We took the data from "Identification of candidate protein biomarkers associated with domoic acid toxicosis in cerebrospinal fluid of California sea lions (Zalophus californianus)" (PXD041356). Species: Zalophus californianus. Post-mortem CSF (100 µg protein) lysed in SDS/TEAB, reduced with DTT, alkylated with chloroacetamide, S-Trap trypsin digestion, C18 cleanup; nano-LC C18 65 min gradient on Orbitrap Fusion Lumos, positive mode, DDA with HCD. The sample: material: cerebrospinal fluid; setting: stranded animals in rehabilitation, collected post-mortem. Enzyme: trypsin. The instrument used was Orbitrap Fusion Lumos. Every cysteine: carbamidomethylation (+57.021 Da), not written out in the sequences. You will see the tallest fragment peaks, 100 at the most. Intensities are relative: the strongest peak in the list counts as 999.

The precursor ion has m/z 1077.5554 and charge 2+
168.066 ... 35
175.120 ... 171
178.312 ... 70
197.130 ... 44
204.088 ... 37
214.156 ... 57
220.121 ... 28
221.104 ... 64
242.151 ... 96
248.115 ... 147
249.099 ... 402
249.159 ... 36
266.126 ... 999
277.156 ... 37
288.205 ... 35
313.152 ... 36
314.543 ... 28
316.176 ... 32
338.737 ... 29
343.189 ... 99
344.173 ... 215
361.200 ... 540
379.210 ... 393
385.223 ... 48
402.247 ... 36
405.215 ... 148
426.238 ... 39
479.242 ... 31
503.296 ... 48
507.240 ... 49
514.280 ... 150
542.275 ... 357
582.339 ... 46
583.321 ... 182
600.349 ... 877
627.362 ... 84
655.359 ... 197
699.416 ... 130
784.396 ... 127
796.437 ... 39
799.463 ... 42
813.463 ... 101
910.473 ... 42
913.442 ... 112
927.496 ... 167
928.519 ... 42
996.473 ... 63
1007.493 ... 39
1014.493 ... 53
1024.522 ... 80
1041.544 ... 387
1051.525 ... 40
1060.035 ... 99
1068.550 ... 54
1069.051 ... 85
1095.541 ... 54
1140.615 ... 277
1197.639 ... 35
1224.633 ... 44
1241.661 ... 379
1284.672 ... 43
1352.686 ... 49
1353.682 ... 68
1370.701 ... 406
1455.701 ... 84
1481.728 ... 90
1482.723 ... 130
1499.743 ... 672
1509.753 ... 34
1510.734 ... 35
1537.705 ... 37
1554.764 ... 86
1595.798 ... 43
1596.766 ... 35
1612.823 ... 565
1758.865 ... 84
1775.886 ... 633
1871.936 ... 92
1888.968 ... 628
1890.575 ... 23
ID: HQLYIEETVNNNVPTNLR - very high, 99%
Molecular formula: C93H148N28O31
Calculated mass: 2153.0865 Da
Mass error: +4.5 ppm
Protein: Fibrinogen beta chain (FGB, A0A6J2DE39)
Precursor neutral mass: 2153.096 Da
Stretches of unproven order: H1-Q2
Assigned peaks:
* 175.120 = y1
* 288.205 = y2
* 402.247 = y3
* 503.296 = y4
* 600.349 = y5
* 699.416 = y6
* 813.463 = y7
* 927.496 = y8
* 1041.544 = y9
* 1140.615 = y10
* 1241.661 = y11
* 1370.701 = y12
* 1499.743 = y13
* 1612.823 = y14
* 1775.886 = y15
* 1888.968 = y16
* 266.126 = b2
* 379.210 = b3
* 542.275 = b4
* 655.359 = b5
* 784.396 = b6
* 913.442 = b7
* 1014.493 = b8
* 1455.701 = b12
* 1554.764 = b13
* 385.223 = y3-NH3
* 582.339 = y5-H2O
* 583.321 = y5-NH3
* 796.437 = y7-NH3
* 910.473 = y8-NH3
* 1024.522 = y9-NH3
* 1224.633 = y11-NH3
* 1352.686 = y12-H2O
* 1353.682 = y12-NH3
* 1481.728 = y13-H2O
* 1482.723 = y13-NH3
* 1595.798 = y14-NH3
* 1758.865 = y15-NH3
* 1871.936 = y16-NH3
* 248.115 = b2-H2O
* 249.099 = b2-NH3
* 361.200 = b3-H2O
* 996.473 = b8-H2O
* 1095.541 = b9-H2O
* 514.280 = a4
* 627.362 = a5
* 1068.550 = parent-H2O^2
* 1069.051 = parent-NH3^2
* 197.130 = internal VP
* 214.156 = internal QL-CO
* 242.151 = internal QL
* 249.159 = internal LY-CO
* 277.156 = internal LY
* 313.152 = internal PTN
* 405.215 = internal QLY
* 426.238 = internal PTNL